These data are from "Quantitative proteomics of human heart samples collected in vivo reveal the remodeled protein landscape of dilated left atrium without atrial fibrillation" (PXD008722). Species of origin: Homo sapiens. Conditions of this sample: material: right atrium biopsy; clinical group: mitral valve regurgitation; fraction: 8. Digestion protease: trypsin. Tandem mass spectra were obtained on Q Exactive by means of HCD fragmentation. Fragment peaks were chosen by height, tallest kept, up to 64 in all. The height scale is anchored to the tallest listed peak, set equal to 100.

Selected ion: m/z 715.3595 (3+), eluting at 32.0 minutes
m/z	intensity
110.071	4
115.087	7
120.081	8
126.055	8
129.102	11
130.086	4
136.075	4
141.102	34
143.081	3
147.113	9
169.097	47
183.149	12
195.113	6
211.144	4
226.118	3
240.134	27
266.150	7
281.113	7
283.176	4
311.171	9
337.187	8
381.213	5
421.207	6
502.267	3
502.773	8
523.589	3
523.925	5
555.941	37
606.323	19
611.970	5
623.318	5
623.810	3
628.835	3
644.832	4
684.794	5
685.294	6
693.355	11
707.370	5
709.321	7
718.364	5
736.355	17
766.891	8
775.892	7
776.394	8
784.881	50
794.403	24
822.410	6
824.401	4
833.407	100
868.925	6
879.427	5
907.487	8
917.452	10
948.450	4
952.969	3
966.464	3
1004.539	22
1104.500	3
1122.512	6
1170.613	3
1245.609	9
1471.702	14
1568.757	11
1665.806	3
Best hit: LTHNQDLGSSSPISTPQFSK (0.99)
PTMs: none; Chemical formula: C92H146N26O33; Calculated monoisotopic mass: 2143.0546 Da; Mass error: +1.0 ppm; Explained intensity: 24%; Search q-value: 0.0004; Observed mass: 2143.057 Da; Order not shown by the fragments: L1-Q5, P16-Q17, F18-S19
Fragment assignments: 110.071 is imm H | 120.081 is imm F | 129.102 is y1-H2O | 130.086 is y1-NH3 | 147.113 is y1 | 381.213 is y3 | 502.773 is y9++ | 606.323 is y5 | 707.370 is y6 | 709.321 is b6 | 775.892 is y15++ | 776.394 is y7-H2O | 794.403 is y7 | 822.410 is b7 | 879.427 is b8 | 907.487 is y8 | 948.450 is b9-H2O | 966.464 is b9 | 1004.539 is y9 | 1122.512 is b11-H2O